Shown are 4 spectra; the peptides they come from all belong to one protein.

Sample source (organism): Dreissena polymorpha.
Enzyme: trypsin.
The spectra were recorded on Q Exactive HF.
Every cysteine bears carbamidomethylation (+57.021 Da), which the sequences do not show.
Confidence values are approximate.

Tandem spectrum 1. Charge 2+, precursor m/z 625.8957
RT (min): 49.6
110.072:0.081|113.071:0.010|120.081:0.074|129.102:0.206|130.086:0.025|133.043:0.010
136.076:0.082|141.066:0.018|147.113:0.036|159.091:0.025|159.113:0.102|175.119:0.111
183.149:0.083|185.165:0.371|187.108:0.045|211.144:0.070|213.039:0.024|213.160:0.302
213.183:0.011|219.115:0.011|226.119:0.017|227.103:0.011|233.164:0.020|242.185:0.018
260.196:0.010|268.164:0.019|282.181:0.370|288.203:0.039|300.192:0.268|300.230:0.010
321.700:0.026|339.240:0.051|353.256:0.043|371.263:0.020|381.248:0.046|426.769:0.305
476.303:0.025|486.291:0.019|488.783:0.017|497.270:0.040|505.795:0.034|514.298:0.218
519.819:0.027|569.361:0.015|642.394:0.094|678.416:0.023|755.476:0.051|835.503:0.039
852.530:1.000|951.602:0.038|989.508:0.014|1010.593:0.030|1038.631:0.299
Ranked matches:
1. LVSVPLKPIER: secure
Peaks accounted for:
- internal-VS-CO, 159.113
- y1, 175.119
- internal-PL-CO, 183.149
- a2, 185.165
- internal-VS, 187.108
- internal-PL, 211.144
- b2, 213.160
- internal-LK, 242.185
- b3-H2O, 282.181
- b3, 300.192
- y5++, 321.700
- internal-PLK, 339.240
- b4-H2O, 381.248
- y7++, 426.769
- y8++, 476.303
- y4-NH3, 497.270
- y4, 514.298
- y9++, 519.819
- y5, 642.394
- internal-PLKPIE, 678.416
- y6, 755.476
- y7-NH3, 835.503
- y7, 852.530
- y8, 951.602
- y9, 1038.631

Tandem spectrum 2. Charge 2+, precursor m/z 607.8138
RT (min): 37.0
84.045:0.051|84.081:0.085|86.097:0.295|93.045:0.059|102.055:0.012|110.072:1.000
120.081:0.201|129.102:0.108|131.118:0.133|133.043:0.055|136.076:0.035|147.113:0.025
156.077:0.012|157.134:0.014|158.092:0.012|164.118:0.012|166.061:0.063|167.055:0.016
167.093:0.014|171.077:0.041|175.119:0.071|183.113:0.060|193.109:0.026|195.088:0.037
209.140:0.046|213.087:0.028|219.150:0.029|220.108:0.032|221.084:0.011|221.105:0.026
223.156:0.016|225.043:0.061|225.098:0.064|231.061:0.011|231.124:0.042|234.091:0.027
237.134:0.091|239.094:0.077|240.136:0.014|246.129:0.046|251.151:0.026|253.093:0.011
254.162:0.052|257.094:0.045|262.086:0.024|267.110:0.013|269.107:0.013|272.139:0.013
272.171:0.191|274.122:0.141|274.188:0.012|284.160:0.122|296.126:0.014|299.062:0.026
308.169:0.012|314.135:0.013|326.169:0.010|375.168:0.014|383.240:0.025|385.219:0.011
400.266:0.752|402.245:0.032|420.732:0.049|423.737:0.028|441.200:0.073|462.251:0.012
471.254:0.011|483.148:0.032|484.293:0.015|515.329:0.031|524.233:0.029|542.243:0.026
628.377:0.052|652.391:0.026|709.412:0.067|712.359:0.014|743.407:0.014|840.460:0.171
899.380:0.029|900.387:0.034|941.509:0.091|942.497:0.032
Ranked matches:
1. ICTPDIDPRK: secure
Peaks accounted for:
- imm(K-NH3), 84.081
- imm(L/I), 86.097
- y1-H2O, 129.102
- imm(C(cam)), 133.043
- y1, 147.113
- a2, 246.129
- b2, 274.122
- internal-TPD-H2O, 296.126
- internal-TPD, 314.135
- internal-PDI, 326.169
- b3, 375.168
- y3-NH3, 383.240
- y3, 400.266
- y7++, 420.732
- internal-PDID, 441.200
- y8-H2O++, 462.251
- y8++, 471.254
- y5, 628.377
- y6, 743.407
- y7, 840.460
- y8, 941.509

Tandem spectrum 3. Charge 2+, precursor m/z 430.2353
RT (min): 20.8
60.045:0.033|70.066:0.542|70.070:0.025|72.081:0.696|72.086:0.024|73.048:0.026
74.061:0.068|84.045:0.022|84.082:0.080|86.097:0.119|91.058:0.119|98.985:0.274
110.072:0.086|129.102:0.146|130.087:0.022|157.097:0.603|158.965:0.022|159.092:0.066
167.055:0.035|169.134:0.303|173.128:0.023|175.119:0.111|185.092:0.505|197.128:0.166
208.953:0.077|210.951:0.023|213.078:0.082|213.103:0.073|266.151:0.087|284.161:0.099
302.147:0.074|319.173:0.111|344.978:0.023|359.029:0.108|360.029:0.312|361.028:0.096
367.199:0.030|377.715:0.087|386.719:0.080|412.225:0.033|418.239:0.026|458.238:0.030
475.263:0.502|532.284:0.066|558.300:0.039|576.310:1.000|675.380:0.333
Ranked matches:
1. SPVTGVGSR: secure
Peaks accounted for:
- a1, 60.045
- imm(P), 70.066
- imm(V), 72.081
- imm(T), 74.061
- a2, 157.097
- internal-PV-CO, 169.134
- y1, 175.119
- b2, 185.092
- internal-PV, 197.128
- b3-H2O, 266.151
- b3, 284.161
- y3-NH3, 302.147
- y3, 319.173
- b4-H2O, 367.199
- y8-H2O++, 377.715
- y8++, 386.719
- y4, 418.239
- y5-NH3, 458.238
- y5, 475.263
- y6-H2O, 558.300
- y6, 576.310
- y7, 675.380

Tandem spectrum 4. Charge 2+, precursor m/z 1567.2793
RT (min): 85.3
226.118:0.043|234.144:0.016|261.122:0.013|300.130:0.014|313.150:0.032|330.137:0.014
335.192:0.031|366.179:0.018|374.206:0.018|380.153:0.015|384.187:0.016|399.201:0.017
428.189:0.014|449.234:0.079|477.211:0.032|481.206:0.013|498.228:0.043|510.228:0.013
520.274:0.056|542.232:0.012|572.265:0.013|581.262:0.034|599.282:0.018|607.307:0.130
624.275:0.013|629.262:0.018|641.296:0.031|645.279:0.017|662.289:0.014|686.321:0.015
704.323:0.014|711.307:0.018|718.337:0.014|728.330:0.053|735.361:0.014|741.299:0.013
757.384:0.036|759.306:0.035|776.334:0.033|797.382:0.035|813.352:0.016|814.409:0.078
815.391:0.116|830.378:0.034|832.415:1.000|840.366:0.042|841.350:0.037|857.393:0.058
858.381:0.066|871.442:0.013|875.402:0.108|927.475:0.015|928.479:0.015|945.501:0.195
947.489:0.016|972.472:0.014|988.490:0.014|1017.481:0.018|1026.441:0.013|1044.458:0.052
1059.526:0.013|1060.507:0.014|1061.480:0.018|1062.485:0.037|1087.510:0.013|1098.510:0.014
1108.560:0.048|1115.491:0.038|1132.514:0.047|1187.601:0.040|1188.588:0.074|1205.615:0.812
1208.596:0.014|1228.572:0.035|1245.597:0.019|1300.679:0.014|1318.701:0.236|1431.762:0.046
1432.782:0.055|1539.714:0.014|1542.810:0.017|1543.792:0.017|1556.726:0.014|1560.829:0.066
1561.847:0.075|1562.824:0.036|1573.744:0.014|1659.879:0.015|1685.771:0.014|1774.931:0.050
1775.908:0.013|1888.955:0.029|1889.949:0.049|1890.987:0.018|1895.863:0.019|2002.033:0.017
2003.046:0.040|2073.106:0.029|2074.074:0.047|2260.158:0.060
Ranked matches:
1. FSGGQGQNVWALDNVEILPYLPQSANTSK: secure
Peaks accounted for:
- internal-PQ, 226.118
- y2, 234.144
- internal-PY, 261.122
- internal-GQN, 300.130
- internal-PQS, 313.150
- y3, 335.192
- internal-LPY, 374.206
- internal-PQSA, 384.187
- internal-GQNV, 399.201
- internal-QGQN, 428.189
- y4, 449.234
- b5, 477.211
- internal-PQSAN, 498.228
- y5, 520.274
- internal-PQSANT, 599.282
- y6, 607.307
- b7, 662.289
- y7-NH3, 718.337
- y7, 735.361
- b8-NH3, 759.306
- b8, 776.334
- y8-H2O, 814.409
- y8-NH3, 815.391
- y8, 832.415
- b9-H2O, 857.393
- b9-NH3, 858.381
- b9, 875.402
- y9-H2O, 927.475
- y9-NH3, 928.479
- y9, 945.501
- b10-NH3, 1044.458
- b10, 1061.480
- y10, 1108.560
- b11-NH3, 1115.491
- b11, 1132.514
- y11-H2O, 1187.601
- y11-NH3, 1188.588
- y11, 1205.615
- b12-NH3, 1228.572
- b12, 1245.597
- y23++, 1300.679
- y12, 1318.701
- y13, 1431.762
- y14-H2O, 1542.810
- y14-NH3, 1543.792
- b15-NH3, 1556.726
- y14, 1560.829
- b15, 1573.744
- y15, 1659.879
- b16-NH3, 1685.771
- y17, 1888.955
- y17 M+1, 1889.949
- y18, 2002.033
- y18 M+1, 2003.046
- y19, 2073.106

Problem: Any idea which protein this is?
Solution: Reelin (DPMN_004902, A0A9D4RW06).

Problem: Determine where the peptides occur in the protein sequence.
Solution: SPVTGVGSR (506-514), ICTPDIDPRK (572-581), LVSVPLKPIER (634-644), FSGGQGQNVWALDNVEILPYLPQSANTSK (656-684).

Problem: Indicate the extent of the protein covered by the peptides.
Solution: 59 of 1178 amino acid residues (5%).